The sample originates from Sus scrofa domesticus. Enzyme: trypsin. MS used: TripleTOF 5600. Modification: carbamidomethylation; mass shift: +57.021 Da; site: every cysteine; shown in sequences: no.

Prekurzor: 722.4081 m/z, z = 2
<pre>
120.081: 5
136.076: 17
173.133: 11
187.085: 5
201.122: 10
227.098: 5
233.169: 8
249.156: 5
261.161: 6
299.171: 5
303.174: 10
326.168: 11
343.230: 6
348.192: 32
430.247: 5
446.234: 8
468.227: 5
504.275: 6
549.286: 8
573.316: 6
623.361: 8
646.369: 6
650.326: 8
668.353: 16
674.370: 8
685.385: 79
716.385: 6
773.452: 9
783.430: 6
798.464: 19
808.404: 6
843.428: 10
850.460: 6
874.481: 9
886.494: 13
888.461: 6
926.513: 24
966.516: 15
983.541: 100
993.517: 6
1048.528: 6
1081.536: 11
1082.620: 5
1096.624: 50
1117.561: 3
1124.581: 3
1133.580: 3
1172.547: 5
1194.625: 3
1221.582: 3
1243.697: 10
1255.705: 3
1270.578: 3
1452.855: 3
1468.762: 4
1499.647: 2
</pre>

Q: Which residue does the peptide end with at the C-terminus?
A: R = arginine.

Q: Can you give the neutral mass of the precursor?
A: In daltons, 1442.802, from (m/z − 1.00728) × 2.

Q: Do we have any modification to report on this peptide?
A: Negative.

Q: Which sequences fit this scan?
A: SLFLGQIPNIWR - 0.99

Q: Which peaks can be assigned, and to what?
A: 983.541 (y8); 685.385 (y5); 1096.624 (y9); 348.192 (b3); 926.513 (y7); 798.464 (y6); 668.353 (y5-NH3); 966.516 (y8-NH3); 201.122 (b2); 1243.697 (y10); 261.161 (internal LF); 120.081 (F immonium); 299.171 (internal LGQ)